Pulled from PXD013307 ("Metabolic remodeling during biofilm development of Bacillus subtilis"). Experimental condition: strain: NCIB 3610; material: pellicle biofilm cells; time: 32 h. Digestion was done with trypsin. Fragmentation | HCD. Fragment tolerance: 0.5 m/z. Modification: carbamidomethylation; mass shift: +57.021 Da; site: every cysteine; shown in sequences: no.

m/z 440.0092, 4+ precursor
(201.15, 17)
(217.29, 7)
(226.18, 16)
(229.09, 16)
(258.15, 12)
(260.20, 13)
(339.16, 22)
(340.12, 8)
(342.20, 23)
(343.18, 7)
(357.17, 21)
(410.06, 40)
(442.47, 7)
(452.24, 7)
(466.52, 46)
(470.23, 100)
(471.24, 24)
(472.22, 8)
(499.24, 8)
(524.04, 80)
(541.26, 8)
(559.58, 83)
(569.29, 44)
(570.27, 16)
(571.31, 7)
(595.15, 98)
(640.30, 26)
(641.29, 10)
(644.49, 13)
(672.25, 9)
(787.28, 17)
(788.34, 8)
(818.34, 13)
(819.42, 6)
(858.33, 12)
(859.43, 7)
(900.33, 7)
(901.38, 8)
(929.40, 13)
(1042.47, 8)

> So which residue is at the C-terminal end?
Lysine, written K.

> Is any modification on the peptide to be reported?
Modifications to report: none.

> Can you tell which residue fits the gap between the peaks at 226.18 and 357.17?
gap=130.99; residue=methionine (M); residue mass=131.04

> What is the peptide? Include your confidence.
KPMLVAADIYRPAAIK (near certain)

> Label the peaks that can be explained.
470.23 -> b4 or b9 2+ | 595.15 -> y11 2+ | 559.58 -> y10 2+ | 524.04 -> y9 2+ | 466.52 -> y8 2+ | 569.29 -> b5 | 410.06 -> y7 2+ | 640.30 -> b6 | 339.16 -> b3-H2O | 357.17 -> b3 | 226.18 -> b2 | 570.27 -> b5 M+1 | 818.34 -> y7 | 260.20 -> y2 | 644.49 -> y12 2+ | 641.29 -> b6 M+1 | 499.24 -> y5 | 541.26 -> a5 | 452.24 -> b4-H2O | 819.42 -> y7 M+1

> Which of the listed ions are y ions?
y2, y5, y7, y8, y9, y10, y11 and y12.

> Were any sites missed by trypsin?
Missed cleavages: none.